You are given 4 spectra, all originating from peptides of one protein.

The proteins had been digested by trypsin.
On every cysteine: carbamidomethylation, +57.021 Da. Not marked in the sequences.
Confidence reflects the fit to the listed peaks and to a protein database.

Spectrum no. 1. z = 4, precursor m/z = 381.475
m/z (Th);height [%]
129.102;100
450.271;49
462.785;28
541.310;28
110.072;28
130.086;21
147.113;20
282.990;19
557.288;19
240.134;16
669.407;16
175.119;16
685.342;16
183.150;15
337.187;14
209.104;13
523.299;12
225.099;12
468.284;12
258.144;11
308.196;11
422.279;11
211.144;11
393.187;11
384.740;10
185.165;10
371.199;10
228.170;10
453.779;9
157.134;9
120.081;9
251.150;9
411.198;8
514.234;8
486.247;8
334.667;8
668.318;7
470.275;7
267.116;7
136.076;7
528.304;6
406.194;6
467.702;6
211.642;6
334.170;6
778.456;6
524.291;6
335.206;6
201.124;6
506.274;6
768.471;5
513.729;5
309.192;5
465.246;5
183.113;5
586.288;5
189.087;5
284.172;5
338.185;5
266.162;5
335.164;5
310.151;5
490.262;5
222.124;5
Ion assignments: y(1) = 147.113; y(2) = 284.172; y(3) = 371.199; y(4) = 470.275; y(5) = 541.310; y(6) = 669.407; y(6)++ = 335.206; y(7) = 768.471; y(7)++ = 384.740; y(9)++ = 462.785; y(10)++ = 528.304; b(2) = 258.144; b(4) = 468.284; y(1)-H2O = 129.102; y(1)-NH3 = 130.086; y(2)-H2O = 266.162; y(5)-H2O = 523.299; y(5)-NH3 = 524.291; y(9)-H2O++ = 453.779; b(2)-H2O = 240.134; b(3)-H2O = 337.187; b(4)-H2O = 450.271; internal PL-CO = 183.150; internal PL = 211.144; internal SH = 225.099; internal VK = 228.170; Imm-H = 110.072
Best match: EKPLMGVVKAVSHK
Confidence: near certain
Competing matches: none in contention

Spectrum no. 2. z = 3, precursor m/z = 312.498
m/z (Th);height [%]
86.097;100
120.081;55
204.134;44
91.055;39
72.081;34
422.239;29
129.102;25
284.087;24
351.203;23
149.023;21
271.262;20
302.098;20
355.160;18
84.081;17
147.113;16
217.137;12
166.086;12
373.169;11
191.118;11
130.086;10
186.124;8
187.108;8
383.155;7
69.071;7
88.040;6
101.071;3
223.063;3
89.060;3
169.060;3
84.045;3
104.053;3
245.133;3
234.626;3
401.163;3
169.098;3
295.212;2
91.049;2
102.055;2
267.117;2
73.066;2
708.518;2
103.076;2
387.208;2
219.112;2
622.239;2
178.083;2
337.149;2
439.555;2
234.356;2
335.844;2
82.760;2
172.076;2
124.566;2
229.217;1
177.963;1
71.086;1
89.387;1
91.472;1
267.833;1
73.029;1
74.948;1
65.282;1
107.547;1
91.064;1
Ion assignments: y(1) = 147.113; y(2) = 204.134; y(3) = 351.203; y(4) = 422.239; b(3) = 302.098; b(4) = 401.163; y(1)-H2O = 129.102; y(1)-NH3 = 130.086; y(2)-H2O = 186.124; y(2)-NH3 = 187.108; b(2)-H2O = 169.060; b(3)-H2O = 284.087; b(4)-H2O = 383.155; a(1) = 102.055; a(4) = 373.169; internal AF-CO = 191.118; internal AF = 219.112; Imm-V = 72.081; Imm-E-H2O = 84.045; Imm-K-NH3 = 84.081; Imm-L/I = 86.097; Imm-D = 88.040; Imm-F = 120.081
Best match: EGDVIAFGK
Confidence: near certain
Competing matches: none in contention

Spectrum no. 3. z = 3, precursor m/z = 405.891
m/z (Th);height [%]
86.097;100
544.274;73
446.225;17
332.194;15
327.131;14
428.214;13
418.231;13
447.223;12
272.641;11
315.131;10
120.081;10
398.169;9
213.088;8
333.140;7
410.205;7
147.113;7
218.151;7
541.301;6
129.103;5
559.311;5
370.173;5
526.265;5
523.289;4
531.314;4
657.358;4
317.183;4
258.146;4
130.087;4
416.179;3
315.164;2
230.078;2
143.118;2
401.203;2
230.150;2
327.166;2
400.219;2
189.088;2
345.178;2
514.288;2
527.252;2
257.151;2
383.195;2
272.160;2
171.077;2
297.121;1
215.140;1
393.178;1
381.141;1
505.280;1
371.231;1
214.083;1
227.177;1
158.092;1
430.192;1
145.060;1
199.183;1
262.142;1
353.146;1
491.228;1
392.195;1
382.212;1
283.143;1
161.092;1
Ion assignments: y(1) = 147.113; y(2) = 218.151; y(3) = 332.194; y(4) = 447.223; y(5) = 544.274; y(5)++ = 272.641; y(6) = 657.358; b(2) = 189.088; b(4) = 333.140; b(5) = 446.225; b(6) = 559.311; y(1)-H2O = 129.103; y(1)-NH3 = 130.087; y(3)-NH3 = 315.164; y(4)-NH3 = 430.192; y(5)-H2O = 526.265; y(5)-NH3 = 527.252; b(2)-H2O = 171.077; b(4)-H2O = 315.131; b(5)-H2O = 428.214; b(6)-H2O = 541.301; a(2) = 161.092; a(5) = 418.231; a(6) = 531.314; precursor-NH3+++ = 400.219; internal SG = 145.060; internal II-CO = 199.183; internal PD = 213.088; internal II = 227.177; internal DN = 230.078; internal SGI = 258.146; internal PDN = 327.131; internal SSGI = 345.178; internal SGII = 371.231; internal PDNA = 398.169; Imm-L/I = 86.097
Best match: TSSGIIIPDNAK
Confidence: near certain
Competing matches: none in contention

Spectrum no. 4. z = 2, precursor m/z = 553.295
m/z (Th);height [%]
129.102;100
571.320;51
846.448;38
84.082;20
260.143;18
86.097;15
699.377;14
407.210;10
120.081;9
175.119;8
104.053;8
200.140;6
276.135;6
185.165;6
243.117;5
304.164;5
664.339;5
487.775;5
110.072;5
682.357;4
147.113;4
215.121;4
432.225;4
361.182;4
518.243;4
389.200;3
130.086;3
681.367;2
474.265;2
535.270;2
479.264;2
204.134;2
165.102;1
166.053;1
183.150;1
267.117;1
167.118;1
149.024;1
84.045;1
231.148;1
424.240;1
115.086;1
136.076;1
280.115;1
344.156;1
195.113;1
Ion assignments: y(1) = 175.119; y(2) = 304.164; y(3) = 361.182; y(4) = 474.265; y(5) = 571.320; y(6) = 699.377; y(7) = 846.448; y(8)++ = 487.775; b(2) = 260.143; b(3) = 407.210; b(4) = 535.270; y(3)-NH3 = 344.156; y(6)-H2O = 681.367; y(6)-NH3 = 682.357; y(8)-NH3++ = 479.264; b(2)-NH3 = 243.117; b(3)-H2O = 389.200; b(4)-NH3 = 518.243; internal FQ = 276.135; Imm-E-H2O = 84.045; Imm-K-NH3 = 84.082; Imm-L/I = 86.097; Imm-M = 104.053; Imm-F = 120.081
Best match: MKFQPLGER
Confidence: near certain
Competing matches: none in contention

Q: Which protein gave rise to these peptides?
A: Co-chaperonin GroES (groES, P0A0R3, Helicobacter pylori).

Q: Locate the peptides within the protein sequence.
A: MKFQPLGER (1-9), TSSGIIIPDNAK (21-32), EKPLMGVVKAVSHK (33-46), EGDVIAFGK (56-64).

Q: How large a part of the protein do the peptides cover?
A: The peptides include 44 of the 118 residues of the protein (37%).